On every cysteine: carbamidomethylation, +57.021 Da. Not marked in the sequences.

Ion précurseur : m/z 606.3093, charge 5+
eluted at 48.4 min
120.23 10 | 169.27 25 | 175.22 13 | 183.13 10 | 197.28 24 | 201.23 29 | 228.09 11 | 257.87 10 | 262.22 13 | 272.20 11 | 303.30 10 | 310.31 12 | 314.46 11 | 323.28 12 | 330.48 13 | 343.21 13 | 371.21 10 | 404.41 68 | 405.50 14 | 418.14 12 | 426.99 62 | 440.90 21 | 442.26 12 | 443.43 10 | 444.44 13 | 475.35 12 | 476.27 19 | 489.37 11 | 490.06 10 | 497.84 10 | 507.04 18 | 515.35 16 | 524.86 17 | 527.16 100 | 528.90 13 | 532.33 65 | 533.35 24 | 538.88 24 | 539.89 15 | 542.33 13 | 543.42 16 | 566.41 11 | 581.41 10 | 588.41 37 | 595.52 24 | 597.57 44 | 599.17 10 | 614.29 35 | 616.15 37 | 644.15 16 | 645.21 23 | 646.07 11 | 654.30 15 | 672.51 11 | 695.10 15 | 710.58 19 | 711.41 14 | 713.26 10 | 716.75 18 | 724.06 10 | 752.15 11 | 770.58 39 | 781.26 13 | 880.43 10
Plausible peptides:
1. VHKEDDGVPVICQVEHPAVTGNLQTQR selected as M+1	80%
Precursor neutral mass: 3026.510 Da (M+1 peak)
Peak annotations:
404.41: y3
532.33: y4
533.35: y4 13C
595.52: b11(2+)
538.88: b10(2+)
645.21: y5 or y17-H2O(3+)
440.90: b8(2+)
476.27: b4-H2O
405.50: y3 13C
781.26: b7
175.22: y1
489.37: b9(2+)
183.13: b3(2+)
880.43: b8
303.30: y2

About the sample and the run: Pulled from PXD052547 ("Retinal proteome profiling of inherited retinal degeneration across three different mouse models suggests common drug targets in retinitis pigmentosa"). The material is from Mus musculus. The sample: material: retina; genotype: RhoP23H/WT heterozygous; health: retinitis pigmentosa model (autosomal dominant). Digestion was done with trypsin. Tandem mass spectra were obtained on Orbitrap Fusion Lumos by means of HCD fragmentation. Fragment tolerance: 0.5 m/z.